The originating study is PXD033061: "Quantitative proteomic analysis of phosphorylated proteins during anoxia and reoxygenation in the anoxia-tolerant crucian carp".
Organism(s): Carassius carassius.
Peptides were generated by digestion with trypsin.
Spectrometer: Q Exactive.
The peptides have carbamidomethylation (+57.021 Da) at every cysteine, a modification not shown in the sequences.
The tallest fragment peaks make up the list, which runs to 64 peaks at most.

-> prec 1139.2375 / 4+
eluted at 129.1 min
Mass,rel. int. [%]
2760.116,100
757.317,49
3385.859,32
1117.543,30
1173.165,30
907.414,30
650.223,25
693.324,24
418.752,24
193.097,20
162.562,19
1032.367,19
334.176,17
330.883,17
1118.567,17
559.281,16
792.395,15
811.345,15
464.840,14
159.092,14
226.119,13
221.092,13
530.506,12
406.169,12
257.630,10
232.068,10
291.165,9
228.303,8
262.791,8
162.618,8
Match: GYIWNYGAIPQTWEDPGHKDNDTGCCGDNDPIDVCEIGSK
P(correct): 60%
Annotated peaks: 159.092 imm(W), 193.097 a_2, 221.092 b_2, 226.119 PQ internal, 291.165 y_3, 334.176 b_3, 406.169 NYGA internal, 559.281 y_10(2+), 693.324 y_6, 757.317 PQTWED internal, 792.395 y_7, 907.414 y_8, 1117.543 y_10, 2760.116 y_25